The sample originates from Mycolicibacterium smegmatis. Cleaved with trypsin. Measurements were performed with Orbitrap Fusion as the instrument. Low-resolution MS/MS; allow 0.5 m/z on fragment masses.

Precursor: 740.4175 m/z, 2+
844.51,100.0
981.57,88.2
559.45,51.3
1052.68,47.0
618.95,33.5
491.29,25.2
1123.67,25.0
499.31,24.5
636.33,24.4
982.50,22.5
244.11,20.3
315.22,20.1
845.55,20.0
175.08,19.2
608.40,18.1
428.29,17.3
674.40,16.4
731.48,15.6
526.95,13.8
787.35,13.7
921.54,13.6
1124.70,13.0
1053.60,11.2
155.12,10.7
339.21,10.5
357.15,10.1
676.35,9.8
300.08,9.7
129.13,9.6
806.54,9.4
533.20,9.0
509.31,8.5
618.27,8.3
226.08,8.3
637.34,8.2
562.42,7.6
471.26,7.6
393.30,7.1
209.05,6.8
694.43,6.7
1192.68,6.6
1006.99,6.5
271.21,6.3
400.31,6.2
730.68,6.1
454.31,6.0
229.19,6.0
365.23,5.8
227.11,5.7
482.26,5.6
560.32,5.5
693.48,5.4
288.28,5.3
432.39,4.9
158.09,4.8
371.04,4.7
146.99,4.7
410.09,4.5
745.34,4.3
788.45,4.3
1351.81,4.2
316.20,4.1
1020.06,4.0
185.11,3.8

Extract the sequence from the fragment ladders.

The precursor ion at m/z 740.4175 carries charge 2+, so its neutral mass is 1478.820 Da.

y ions read from the C-terminal end; the starting point is water plus a proton (19.018):
y1 175.08: +156.06 = R
y2 288.28: +113.20 = L/I
y(n) 559.45: +271.17 = a gap that fits D + R (order open)
y(n) 674.40: +114.95 = D
y(n) 787.35: +112.95 = L/I
y(n) 844.51: +57.16 = G
y(n) 981.57: +137.06 = H
y(n) 1052.68: +71.11 = A
y(n) 1123.67: +70.99 = A
y(n) 1351.81: +228.14 = a gap that fits D + L/I, or E + V, or M + P, or N + N (order open)
From the end of the y ladder to the whole peptide (MH+): 128.02 = K/Q

b series | from N-terminus | start H+ (1.007):
b2 244.11: +243.10 = a gap that fits D + K/Q, or E + N, or G + W, or R + S (order open)
b3 357.15: +113.04 = L/I
b4 428.29: +71.14 = A
b5 499.31: +71.02 = A
b6 636.33: +137.02 = H
b7 693.48: +57.15 = G
b8 806.54: +113.06 = L/I
b9 921.54: +115.00 = D
b(n) 1192.68: +271.14 = a gap that fits D + R (order open)
Beyond the last b ion, up to the whole peptide (MH+, less water): 269.14 = a gap that fits L/I + R (order open)

Given the precursor mass, the b ion at 244.11 and the y ion at 1351.81 break bonds that are 115.09 apart: D

That gives (K/Q)DLAAHGLD{271.14}LR; these steps do not settle the rest. L = Leu or Ile.

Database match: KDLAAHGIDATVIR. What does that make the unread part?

- ATV: calculated 271.153, observed 271.14
Total: 1478.821 Da calculated, 1478.820 Da from the precursor.

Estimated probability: 99%
Annotated peaks: y1-17 = 158.09, y1 = 175.08, b2-18 = 226.08, b2 = 244.11, y2-17 = 271.21, y2 = 288.28, b3-18 = 339.21, b3 = 357.15, a4 = 400.31, b4 = 428.29, b5-17 = 482.26, y9(2+) = 491.29, b5 = 499.31, y10(2+) = 526.95, y5 = 559.45, y5 M+1 = 560.32, y11(2+) = 562.42, a6 = 608.40, b6-18 = 618.27, y12(2+) = 618.95, b6 = 636.33, b6 M+1 = 637.34, y6 = 674.40, b7-17 or y13(2+) = 676.35, b7 = 693.48, prec-18(2+) = 731.48, y7 = 787.35, b8 = 806.54, y8 = 844.51, y8 M+1 = 845.55, b9 = 921.54, y9 = 981.57, y9 M+1 = 982.50, y10 = 1052.68, y10 M+1 = 1053.60, y11 = 1123.67, y11 M+1 = 1124.70, b12 = 1192.68, y13 = 1351.81